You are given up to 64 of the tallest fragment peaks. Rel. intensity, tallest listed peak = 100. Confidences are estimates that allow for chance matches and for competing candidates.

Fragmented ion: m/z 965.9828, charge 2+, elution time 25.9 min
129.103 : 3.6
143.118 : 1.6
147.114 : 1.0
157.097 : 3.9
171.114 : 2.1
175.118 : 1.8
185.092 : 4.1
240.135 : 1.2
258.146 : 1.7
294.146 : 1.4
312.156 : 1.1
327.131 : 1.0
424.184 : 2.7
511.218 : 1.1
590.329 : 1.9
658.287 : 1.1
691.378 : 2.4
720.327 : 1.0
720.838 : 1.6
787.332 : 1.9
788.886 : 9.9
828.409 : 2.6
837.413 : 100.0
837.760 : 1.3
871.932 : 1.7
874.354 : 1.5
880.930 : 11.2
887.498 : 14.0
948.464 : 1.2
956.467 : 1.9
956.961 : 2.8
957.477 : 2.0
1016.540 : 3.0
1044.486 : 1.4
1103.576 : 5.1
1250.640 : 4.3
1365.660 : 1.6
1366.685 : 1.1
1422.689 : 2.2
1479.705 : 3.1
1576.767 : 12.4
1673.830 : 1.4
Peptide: AVSPPGGDFSEPVTSNTLR
Conf.: 99%
Modified residues: none; Calculated mass: 1929.9432 Da; Precursor mass error: +4.1 ppm; Explained intensity: 89%; Backbone bonds with an ion: 13 of 18; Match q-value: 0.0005; Protein: A-type ATP synthase subunit A (atpA, Q6LYE7); Protein's organism: Methanococcus maripaludis; Neutral mass: 1929.951 Da; Peptide ends: one end was not made by the enzyme; Residues the ladder does not order: A1-V2, P12-V13, S15-L18
Assigned peaks: a2 = 143.118 | int(SP-28) = 157.097 | b2 = 171.114 | y1 = 175.118 | int(SP) = 185.092 | b3-18 = 240.135 | b3 = 258.146 | int(PGGD) = 327.131 | int(PPGGD) = 424.184 | y5 = 590.329 | y6 = 691.378 | y15^2 = 788.886 | y16-18^2 = 828.409 | y16^2 = 837.413 | y17-18^2 = 871.932 | y17^2 = 880.930 | y8 = 887.498 | precursor-17^2 = 957.477 | y9 = 1016.540 | y10 = 1103.576 | y11 = 1250.640 | y12 = 1365.660 | y13 = 1422.689 | y14 = 1479.705 | y15 = 1576.767 | y16 = 1673.830

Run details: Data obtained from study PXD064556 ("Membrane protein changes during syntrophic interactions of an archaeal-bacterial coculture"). Organisms in this study: Nitratidesulfovibrio vulgaris str. Hildenborough and Methanococcus maripaludis S2. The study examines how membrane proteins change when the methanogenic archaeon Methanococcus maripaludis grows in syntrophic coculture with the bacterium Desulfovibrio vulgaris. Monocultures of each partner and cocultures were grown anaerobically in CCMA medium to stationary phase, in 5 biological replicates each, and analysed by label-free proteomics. Sample details: treatment: monoculture; material: whole cells; medium: CCMA medium, anaerobic, 37 °C; time: stationary phase. Enzyme used for proteolysis: trypsin. Tandem mass spectra were obtained on Orbitrap Exploris 480 by means of HCD fragmentation.